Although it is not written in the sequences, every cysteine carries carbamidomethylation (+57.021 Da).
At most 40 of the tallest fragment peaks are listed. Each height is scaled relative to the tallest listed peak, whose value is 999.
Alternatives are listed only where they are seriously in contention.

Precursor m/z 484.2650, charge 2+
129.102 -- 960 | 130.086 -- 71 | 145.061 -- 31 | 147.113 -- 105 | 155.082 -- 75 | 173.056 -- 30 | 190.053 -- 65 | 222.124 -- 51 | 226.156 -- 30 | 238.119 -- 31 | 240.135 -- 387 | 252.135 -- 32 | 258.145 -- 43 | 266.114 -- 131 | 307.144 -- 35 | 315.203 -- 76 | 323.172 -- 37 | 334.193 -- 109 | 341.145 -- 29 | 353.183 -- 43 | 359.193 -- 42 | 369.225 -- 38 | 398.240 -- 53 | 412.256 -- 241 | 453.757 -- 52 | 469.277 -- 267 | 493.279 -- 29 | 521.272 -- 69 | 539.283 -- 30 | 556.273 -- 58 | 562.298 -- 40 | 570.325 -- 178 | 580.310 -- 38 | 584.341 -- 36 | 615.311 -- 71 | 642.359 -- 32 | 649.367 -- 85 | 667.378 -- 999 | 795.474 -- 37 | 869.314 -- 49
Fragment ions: [(129.102, "y1-H2O"), (130.086, "y1-NH3"), (145.061, "a1"), (147.113, "y1"), (155.082, "GP internal"), (173.056, "b1"), (226.156, "KP internal"), (252.135, "GPP internal"), (315.203, "y3"), (323.172, "GPPA internal"), (334.193, "y7(2+)"), (353.183, "PTGP internal"), (398.240, "y8(2+)"), (412.256, "y4"), (469.277, "y5"), (521.272, "PTGPPA internal"), (556.273, "b5"), (570.325, "y6"), (649.367, "y7-H2O"), (667.378, "y7"), (795.474, "y8")]
Best match: (carb)-EKPTGPPAK
Chance of being right: 0.99
Next best: nothing close
Modified residues: carbamylation on the N-terminus | Monoisotopic mass: 966.5134 Da | Error: +2.1 ppm | Bonds covered: 7 of 8 | Protein match: Allograft inflammatory factor 1 (AIF1, P55008) | Protein positions: 132-140 | Taxon: Homo sapiens | Precursor neutral mass: 966.515 Da | Order not shown by the fragments: P7-A8

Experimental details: This one is from Homo sapiens. Experimental condition: clinical group: histologically normal; time: adult; material: monocytes; extract: basic reversed-phase peptide fractionation; method: basic reversed-phase fractionation, LTQ Orbitrap Elite; fraction: 05. Proteolysis: trypsin. Fragmentation | HCD.